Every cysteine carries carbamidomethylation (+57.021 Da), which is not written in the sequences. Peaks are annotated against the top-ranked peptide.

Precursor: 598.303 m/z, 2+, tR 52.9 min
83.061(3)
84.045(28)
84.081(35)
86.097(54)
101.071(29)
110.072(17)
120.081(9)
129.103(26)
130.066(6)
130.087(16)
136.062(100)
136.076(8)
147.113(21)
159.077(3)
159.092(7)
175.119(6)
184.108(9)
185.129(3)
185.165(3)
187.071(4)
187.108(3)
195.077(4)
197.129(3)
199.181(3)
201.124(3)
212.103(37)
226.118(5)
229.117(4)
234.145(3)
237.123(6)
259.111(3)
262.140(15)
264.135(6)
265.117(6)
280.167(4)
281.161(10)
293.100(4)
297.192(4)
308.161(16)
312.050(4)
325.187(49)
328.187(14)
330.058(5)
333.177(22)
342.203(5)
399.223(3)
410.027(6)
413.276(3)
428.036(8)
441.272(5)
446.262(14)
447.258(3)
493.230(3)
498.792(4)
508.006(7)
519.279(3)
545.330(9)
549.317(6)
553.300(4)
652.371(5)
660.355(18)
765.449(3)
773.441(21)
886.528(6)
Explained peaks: 147.11 = y1 +K | 262.14 = y2 +D | 333.18 = y3 +A | 446.26 = y4 +I | 545.33 = y5 +V | 660.36 = y6 +D | 773.44 = y7 +I | 886.53 = y8 +L | 129.10 = y1-H2O | 130.09 = y1-NH3 | 498.79 = y9-H2O²⁺ | 212.10 = b2-H3PO4 | 325.19 = b3-H3PO4 | 553.30 = b5-H3PO4 | 652.37 = b6-H3PO4 | 765.45 = b7-H3PO4 | 549.32 = parent-H3PO4²⁺ | 159.08 = internal-AD-CO | 185.13 = internal-IA | 187.07 = internal-AD | 201.12 = internal-ID-CO | 229.12 = internal-ID | 328.19 = internal-IDV | 342.20 = internal-LID | 399.22 = internal-DVIA | 441.27 = internal-LIDV | 84.05 = Q-NH3 immonium | 84.08 = K-NH3 immonium | 86.10 = L/I immonium | 101.07 = Q immonium
Suggested sequence: T(ph)QLIDVIADK
Estimated probability: 99%
Chemical formula: C49H87N12O20P | Intensity explained: 62% | Residues the ladder does not order: T1-Q2

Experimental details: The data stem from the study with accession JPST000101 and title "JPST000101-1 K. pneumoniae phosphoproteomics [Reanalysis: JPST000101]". Origin (species): Klebsiella pneumoniae. Sample conditions: extract: phosphopeptide enrichment. Proteolysis was carried out with trypsin. Measurements were performed with TripleTOF 5600 as the instrument.